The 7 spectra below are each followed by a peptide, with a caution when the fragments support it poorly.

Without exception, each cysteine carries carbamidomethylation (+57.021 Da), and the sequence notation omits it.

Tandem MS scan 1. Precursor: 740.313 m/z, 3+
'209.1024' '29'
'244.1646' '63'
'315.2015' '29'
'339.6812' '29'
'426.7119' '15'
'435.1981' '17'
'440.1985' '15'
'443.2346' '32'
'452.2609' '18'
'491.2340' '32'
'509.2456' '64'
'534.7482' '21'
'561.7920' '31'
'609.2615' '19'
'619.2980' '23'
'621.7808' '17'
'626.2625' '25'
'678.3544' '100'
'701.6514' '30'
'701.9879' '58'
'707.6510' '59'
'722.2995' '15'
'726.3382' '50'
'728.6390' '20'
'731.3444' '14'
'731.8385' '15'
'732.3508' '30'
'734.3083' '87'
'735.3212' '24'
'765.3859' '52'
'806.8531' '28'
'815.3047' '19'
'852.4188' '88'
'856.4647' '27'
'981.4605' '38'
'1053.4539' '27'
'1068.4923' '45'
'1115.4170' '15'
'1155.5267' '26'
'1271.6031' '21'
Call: ERGPS[Phospho]PEGSSSSESSPEHAPK, 0.99
Marked peaks: 244.1646 [y2 +PK], 315.2015 [y3 +A], 452.2609 [y4 +H], 678.3544 [y6 +PE], 339.6812 [y6(2+)], 765.3859 [y7 +S], 852.4188 [y8 +S], 426.7119 [y8(2+)], 981.4605 [y9 +E], 491.2340 [y9(2+)], 1068.4923 [y10 +S], 534.7482 [y10(2+)], 1155.5267 [y11 +S], 621.7808 [y12(2+) +S], 806.8531 [y16(2+)], 626.2625 [y18(3+) +PS[Phospho]], 509.2456 [b5-H3PO4], 815.3047 [b7-H2O], 440.1985 [b9-H3PO4(2+)], 1053.4539 [b11-H3PO4], 722.2995 [b15-H3PO4(2+)], 707.6510 [precursor-H3PO4(3+)], 734.3083 [precursor-H2O(3+)], 209.1024 [internal HA], 435.1981 [internal PEHA]

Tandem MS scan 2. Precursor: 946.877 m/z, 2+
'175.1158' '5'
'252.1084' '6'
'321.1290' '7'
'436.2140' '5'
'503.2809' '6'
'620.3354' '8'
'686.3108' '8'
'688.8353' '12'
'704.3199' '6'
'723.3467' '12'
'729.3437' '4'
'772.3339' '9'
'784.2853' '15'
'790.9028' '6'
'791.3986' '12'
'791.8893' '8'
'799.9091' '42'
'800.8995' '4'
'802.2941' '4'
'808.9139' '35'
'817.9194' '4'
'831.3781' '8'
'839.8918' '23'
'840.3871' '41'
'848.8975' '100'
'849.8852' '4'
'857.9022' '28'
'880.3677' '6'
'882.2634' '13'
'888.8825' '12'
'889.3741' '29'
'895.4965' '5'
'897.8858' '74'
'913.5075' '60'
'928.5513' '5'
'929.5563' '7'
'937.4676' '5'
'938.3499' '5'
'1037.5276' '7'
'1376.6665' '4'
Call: no reliable match

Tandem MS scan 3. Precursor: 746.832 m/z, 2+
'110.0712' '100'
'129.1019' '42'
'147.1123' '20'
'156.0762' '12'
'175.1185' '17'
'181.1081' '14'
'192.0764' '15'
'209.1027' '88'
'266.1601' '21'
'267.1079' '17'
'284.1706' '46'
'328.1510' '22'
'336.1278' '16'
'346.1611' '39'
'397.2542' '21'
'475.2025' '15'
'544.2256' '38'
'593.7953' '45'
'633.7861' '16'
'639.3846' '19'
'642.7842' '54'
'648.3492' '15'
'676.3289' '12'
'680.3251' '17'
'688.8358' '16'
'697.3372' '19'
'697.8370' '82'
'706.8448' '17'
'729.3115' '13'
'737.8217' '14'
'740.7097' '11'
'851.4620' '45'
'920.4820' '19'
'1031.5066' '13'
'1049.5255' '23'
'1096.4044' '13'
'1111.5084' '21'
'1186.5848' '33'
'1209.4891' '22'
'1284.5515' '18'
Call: AHHES[Phospho]PDLELHK, 0.99
Marked peaks: 147.1123 [y1 +K], 284.1706 [y2 +H], 397.2542 [y3 +L], 639.3846 [y5 +LE], 851.4620 [y7 +PD], 1284.5515 [y10 +HES[Phospho]], 642.7842 [y10(2+)], 209.1027 [b2 +AH], 346.1611 [b3 +H], 475.2025 [b4 +E], 1096.4044 [b9], 1209.4891 [b10 +L], 129.1019 [y1-H2O], 266.1601 [y2-H2O], 920.4820 [y8-H3PO4], 1049.5255 [y9-H3PO4], 1186.5848 [y10-H3PO4], 593.7953 [y10-H3PO4(2+)], 328.1510 [b3-H2O], 544.2256 [b5-H3PO4], 1111.5084 [b10-H3PO4], 181.1081 [a2], 697.8370 [precursor-H3PO4(2+)], 737.8217 [precursor-H2O(2+)], 267.1079 [internal HE], 110.0712 [immonium H]

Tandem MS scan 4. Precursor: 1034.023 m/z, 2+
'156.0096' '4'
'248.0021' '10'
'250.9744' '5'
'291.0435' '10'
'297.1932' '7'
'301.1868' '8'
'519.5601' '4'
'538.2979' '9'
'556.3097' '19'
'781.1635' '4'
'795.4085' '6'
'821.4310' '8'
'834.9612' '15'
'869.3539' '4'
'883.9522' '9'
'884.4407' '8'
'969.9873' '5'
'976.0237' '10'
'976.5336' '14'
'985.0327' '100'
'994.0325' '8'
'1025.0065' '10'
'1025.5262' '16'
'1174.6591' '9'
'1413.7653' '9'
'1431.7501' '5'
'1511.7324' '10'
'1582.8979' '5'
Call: no peptide assigned

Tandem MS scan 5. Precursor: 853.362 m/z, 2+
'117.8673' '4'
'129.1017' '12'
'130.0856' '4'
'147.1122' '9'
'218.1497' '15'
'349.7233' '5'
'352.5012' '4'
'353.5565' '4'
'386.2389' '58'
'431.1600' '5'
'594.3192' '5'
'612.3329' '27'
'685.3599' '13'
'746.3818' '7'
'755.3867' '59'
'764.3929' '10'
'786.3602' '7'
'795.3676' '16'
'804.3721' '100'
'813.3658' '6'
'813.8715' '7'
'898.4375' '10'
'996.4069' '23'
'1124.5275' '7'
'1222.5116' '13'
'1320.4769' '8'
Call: unassigned

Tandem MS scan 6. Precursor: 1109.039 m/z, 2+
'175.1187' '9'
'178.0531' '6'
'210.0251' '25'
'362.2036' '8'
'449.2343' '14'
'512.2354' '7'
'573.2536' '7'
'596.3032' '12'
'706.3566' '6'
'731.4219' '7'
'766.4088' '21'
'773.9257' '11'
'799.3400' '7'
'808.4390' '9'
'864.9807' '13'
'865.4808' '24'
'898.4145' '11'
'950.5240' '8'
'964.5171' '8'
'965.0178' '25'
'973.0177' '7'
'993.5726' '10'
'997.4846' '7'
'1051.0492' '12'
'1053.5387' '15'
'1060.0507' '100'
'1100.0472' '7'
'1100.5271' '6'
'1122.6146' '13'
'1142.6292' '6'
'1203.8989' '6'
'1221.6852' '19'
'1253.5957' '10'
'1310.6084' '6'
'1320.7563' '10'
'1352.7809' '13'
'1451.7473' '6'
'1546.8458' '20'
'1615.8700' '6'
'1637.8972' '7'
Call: SSSELS[Phospho]PEVVEKVGLFSSQK, 0.99
Marked peaks: 362.2036 [y3 +SQK], 449.2343 [y4 +S], 596.3032 [y5 +F], 766.4088 [y7 +GL], 865.4808 [y8 +V], 993.5726 [y9 +K], 1122.6146 [y10 +E], 1221.6852 [y11 +V], 1320.7563 [y12 +V], 1546.8458 [y14 +PE], 773.9257 [y14(2+)], 1615.8700 [y15-H3PO4], 808.4390 [y15-H3PO4(2+)], 864.9807 [y16-H3PO4(2+)], 973.0177 [y18-H3PO4(2+)], 573.2536 [b6-H3PO4], 799.3400 [b8-H3PO4], 898.4145 [b9-H3PO4], 997.4846 [b10-H3PO4], 1060.0507 [precursor-H3PO4(2+)], 1100.5271 [precursor-NH3(2+)]

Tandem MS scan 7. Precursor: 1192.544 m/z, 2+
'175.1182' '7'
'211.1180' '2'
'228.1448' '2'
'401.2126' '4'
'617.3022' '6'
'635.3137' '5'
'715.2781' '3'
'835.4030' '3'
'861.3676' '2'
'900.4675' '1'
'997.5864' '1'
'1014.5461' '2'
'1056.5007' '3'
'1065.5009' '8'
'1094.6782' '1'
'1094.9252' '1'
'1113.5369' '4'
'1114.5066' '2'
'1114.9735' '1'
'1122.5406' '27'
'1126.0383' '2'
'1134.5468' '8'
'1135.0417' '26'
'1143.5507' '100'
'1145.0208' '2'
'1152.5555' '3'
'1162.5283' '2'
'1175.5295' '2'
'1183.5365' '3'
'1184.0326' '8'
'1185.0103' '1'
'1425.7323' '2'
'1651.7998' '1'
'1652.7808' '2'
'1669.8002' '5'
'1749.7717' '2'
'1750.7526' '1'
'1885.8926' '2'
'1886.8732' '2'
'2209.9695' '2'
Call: none found

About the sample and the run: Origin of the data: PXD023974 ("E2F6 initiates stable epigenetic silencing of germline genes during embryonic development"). Source species: Mus musculus. Anti-HA microbead immunoprecipitation from 1 mg nuclear extract, SDS elution, methanol/ammonium acetate precipitation, trypsin digestion; nanoLC-MS/MS on EASY-nLC 1000 with Q Exactive Plus, 160 min gradient; Mascot/Proline identification, spectral count quantification. For these measurements the instrument was Q Exactive Plus.